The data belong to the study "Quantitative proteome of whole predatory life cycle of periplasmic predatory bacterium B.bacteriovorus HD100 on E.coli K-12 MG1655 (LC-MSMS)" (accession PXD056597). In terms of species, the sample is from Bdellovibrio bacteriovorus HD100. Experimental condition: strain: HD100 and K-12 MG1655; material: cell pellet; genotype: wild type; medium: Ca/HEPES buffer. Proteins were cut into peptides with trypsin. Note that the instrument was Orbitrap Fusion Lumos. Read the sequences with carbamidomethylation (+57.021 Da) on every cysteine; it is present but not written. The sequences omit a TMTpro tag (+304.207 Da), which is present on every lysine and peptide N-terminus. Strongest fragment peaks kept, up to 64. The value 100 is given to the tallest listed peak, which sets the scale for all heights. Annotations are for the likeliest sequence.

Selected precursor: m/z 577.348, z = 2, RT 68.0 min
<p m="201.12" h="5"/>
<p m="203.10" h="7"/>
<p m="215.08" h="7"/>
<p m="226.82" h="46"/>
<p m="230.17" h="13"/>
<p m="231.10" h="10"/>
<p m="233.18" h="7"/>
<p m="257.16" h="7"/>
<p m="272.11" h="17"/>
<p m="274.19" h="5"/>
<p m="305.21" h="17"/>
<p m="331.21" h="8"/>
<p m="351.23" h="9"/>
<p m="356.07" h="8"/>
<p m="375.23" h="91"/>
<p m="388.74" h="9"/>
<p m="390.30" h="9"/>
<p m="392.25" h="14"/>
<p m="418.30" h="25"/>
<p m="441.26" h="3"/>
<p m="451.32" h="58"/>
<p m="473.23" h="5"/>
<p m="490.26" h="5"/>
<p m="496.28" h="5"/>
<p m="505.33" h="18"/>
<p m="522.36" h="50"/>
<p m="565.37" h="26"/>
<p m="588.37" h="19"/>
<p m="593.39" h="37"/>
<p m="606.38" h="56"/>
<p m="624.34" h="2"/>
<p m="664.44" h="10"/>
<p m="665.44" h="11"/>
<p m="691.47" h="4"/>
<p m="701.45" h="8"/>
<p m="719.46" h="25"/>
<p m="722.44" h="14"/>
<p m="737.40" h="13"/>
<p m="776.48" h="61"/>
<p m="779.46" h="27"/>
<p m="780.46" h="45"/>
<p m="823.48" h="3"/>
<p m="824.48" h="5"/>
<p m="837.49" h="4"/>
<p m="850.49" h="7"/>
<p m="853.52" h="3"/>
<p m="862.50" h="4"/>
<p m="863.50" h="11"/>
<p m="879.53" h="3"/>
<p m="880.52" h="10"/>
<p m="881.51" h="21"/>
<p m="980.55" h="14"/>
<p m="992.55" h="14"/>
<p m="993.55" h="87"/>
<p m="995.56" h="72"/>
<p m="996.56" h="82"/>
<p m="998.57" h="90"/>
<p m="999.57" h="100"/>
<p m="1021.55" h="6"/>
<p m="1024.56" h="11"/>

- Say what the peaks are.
  274.19 y2 | 375.23 y3 | 490.26 y4 | 418.30 b1 | 565.37 b2 | 664.44 b3 | 779.46 b4 | 880.52 b5 | 257.16 y2-NH3 | 473.23 y4-NH3 | 862.50 b5-H2O | 390.30 a1 | 305.21 cleaved tag

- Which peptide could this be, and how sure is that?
    LFVDTVR	high